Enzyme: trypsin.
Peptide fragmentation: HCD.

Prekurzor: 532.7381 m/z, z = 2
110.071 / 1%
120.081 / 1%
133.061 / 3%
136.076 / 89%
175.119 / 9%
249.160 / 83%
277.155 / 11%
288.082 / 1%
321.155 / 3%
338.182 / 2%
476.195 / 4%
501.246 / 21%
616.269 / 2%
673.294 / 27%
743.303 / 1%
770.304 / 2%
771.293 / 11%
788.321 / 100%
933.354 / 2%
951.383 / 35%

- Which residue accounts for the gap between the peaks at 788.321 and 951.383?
  Peak-to-peak difference 163.062; matches tyrosine (Y), residue mass 163.063.

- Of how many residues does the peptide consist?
  Peptide length = 8 residues.

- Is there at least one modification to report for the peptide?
  Yes, the peptide carries deamidation on N3.

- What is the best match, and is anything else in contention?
  #1 IYN(+0.98)GDYYR | 0.99

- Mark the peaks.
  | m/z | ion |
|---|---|
| 175.119 | y1 |
| 338.182 | y2 |
| 501.246 | y3 |
| 616.269 | y4 |
| 673.294 | y5 |
| 788.321 | y6 |
| 951.383 | y7 |
| 476.195 | y7^2 |
| 277.155 | b2 |
| 321.155 | y2-17 |
| 770.304 | y6-18 |
| 771.293 | y6-17 |
| 249.160 | a2 |
| 288.082 | internal N(+0.98)GD |
| 136.076 | immonium Y |

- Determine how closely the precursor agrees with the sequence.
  +0.5 ppm, based on a calculated m/z of 532.7378.

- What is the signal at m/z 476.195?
  m/z 476.195: y7^2, the last 7 residues (YNGDYYR), charge 2+.

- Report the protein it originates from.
  Tyrosine-protein kinase receptor UFO (AXL, P30530), residues 697 to 704.